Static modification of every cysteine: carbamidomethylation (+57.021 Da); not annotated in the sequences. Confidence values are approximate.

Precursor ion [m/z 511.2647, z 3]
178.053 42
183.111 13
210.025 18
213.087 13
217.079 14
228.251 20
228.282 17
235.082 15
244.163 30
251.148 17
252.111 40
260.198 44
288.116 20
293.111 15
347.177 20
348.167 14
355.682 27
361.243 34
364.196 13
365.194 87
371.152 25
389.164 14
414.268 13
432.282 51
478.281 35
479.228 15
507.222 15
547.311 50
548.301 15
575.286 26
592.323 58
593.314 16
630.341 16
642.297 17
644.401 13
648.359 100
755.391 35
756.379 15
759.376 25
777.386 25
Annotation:
260.198	y2
361.243	y3
432.282	y4
547.311	y5
648.359	y6
365.194	b3
478.281	b4
592.323	b5
755.391	b6
414.268	y4-H2O
630.341	y6-H2O
348.167	b3-NH3
252.111	internal NH
Putative peptide: INHLNYETDATLK [99%]
Modifications: none
Formula: C67H106N18O23
Precursor error: +2.9 ppm
Matched intensity: 53%
Bond coverage: 9 of 12
Neutral mass: 1530.772 Da
Order not fixed by the main ion series: I1-H3, L12-K13

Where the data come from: Organism(s): Temnothorax nylanderi. The protein sample was treated with trypsin for digestion. The spectra come from Q Exactive HF, and fragmentation was by HCD.